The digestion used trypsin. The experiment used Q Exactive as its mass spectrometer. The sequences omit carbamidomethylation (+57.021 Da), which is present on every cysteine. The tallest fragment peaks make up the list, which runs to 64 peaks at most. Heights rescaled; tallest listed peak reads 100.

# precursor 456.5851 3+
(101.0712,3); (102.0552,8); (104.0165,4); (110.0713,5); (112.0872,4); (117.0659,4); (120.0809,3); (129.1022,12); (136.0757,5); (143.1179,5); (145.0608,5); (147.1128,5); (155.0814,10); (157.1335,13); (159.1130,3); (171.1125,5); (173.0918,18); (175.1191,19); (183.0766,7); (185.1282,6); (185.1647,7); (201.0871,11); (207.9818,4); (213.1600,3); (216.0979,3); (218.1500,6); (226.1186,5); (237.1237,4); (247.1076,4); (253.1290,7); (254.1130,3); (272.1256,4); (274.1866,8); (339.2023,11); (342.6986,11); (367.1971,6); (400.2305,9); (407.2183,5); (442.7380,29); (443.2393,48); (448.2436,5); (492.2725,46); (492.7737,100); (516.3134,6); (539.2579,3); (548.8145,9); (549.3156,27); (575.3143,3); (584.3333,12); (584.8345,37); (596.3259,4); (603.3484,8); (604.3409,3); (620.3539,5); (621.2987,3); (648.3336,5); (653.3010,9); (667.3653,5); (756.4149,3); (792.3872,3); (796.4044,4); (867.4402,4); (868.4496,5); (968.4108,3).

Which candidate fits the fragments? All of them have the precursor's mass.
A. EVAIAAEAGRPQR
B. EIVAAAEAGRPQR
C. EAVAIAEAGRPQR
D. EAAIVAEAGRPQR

D, peptide EAAIVAEAGRPQR. Count the b and y ions that match: 5 for A, 5 for B, 7 for C and 10 for D.

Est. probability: 99%
Identified fragments: y(1) at 175.1191, y(3) at 400.2305, y(6) 2+ at 342.6986, y(7) 2+ at 407.2183, y(8) 2+ at 442.7380, y(9) 2+ at 492.2725, y(10) 2+ at 548.8145, y(11) 2+ at 584.3333, b(2) at 201.0871, b(3) at 272.1256, y(5)-NH3 at 596.3259, y(6)-NH3 at 667.3653, y(7)-NH3 at 796.4044, y(8)-NH3 at 867.4402, b(2)-H2O at 183.0766, b(3)-H2O at 254.1130, b(4)-H2O at 367.1971, a(1) at 102.0552, a(2) at 173.0918, Q immonium at 101.0712, R-NH3 immonium at 112.0872
Probably mixed in: SGGTHVNISGAAVAK [z=3] - b(2) at 145.0608, y(1) at 147.1128, y(2) at 218.1500, y(6) at 516.3134, b(6) at 539.2579, y(7) at 603.3484, b(7) at 653.3010